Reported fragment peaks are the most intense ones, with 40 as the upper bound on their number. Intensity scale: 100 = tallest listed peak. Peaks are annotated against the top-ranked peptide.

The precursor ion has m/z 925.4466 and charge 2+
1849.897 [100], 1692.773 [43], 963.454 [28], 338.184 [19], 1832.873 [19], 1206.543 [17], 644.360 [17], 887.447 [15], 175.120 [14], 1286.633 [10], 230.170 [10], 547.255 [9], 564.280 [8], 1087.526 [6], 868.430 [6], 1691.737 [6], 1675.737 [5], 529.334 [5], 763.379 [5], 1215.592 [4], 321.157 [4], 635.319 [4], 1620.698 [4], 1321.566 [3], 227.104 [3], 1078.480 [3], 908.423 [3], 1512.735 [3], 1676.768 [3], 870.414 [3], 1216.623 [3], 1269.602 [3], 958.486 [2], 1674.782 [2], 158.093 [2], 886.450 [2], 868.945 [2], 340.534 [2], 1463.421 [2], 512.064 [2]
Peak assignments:
158.093  y1-NH3+
175.120  y1+
227.104  internal PE
230.170  cleaved tag
321.157  y2-NH3+
338.184  y2+
529.334  b3+
547.255  y4-NH3+
564.280  y4+
635.319  y5+
644.360  b4+
763.379  y6+
868.430  y13++
870.414  b6-NH3+
887.447  b6+
958.486  b7+
963.454  y8+
1078.480  y9+
1087.526  b8+
1206.543  y10+
1215.592  b9+
1269.602  b10-NH3+
1286.633  b10+
1321.566  y11+
1512.735  b12+
1849.897  precursor+
Putative peptide: NGK[TMT6plex]DQDAEQAPEYR - 0.99
Modified residues: a TMT 6/10/11-plex tag on K3; Calculated mass: 1848.8805 Da; Matched intensity: 76%; Cleavages seen: 11 of 13; Protein: Myelin-oligodendrocyte glycoprotein (Mog, Q61885)

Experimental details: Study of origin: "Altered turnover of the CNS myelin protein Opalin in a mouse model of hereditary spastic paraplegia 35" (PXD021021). The sample was prepared from Mus musculus. Myelin purified from brain by sucrose gradient; acetone precipitation, DTT reduction, acrylamide alkylation, trypsin digestion, TMTsixplex labelling, OFFGEL fractionation (12 fractions), StageTip desalting; Easy-nLC C18 60 min gradient, Orbitrap Velos HCD top10. Sample conditions: material: brain myelin; mixed conditions: wild type and FA2H knockout at 6, 13 and 17 months. The protein sample was treated with trypsin for digestion. Acquisition instrument: LTQ Orbitrap Velos. The software merged each recognised isotope cluster into one peak at charge 1.